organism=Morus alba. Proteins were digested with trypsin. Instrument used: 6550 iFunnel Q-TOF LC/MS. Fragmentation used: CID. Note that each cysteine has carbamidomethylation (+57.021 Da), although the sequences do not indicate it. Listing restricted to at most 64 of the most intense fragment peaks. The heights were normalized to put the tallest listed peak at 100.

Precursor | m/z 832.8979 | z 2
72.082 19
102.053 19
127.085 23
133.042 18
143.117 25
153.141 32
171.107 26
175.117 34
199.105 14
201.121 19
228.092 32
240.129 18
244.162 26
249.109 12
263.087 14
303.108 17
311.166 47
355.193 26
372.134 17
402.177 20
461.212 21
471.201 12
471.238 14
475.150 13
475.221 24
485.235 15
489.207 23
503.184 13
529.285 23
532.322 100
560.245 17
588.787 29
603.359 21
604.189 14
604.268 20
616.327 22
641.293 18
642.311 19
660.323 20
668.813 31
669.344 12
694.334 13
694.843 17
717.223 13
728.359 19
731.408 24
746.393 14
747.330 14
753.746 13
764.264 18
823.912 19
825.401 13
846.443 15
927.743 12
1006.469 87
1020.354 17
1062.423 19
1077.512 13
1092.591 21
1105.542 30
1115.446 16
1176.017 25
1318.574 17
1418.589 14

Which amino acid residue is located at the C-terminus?
It is arginine (R).

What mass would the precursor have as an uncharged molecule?
Result 1663.781 Da; calc: (m/z − 1.00728) × 2.

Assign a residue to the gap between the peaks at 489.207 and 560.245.
Gap: 71.038 | Match: alanine (A) | Residue mass: 71.037

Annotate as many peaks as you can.
y1 = 175.12; y4 = 532.32; y5 = 603.36; y7 = 731.41; y8 = 846.44; y9 = 1006.47; y10 = 1105.54; y11(2+) = 588.79; y12(2+) = 668.81; b5 = 489.21; b6 = 560.25; b11 = 1062.42; y12-H2O = 1318.57; b3-H2O = 240.13; b4-H2O = 311.17; b5-H2O = 471.20; b7-H2O = 641.29; b12-H2O = 1115.45; a2 = 143.12; a5 = 461.21; int(ACA) = 303.11; int(ACAV) = 402.18; immonium V = 72.08; immonium C(cam) = 133.04

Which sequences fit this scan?
#1 GISACAVCDGAAPIFR: 0.99

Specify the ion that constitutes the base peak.
At m/z 532.322: y4, corresponding to the last 4 residues (PIFR), charge 1+.

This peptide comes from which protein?
Thioredoxin reductase 2 (L484_007054, W9RKP0, Morus notabilis), residues 192 to 207.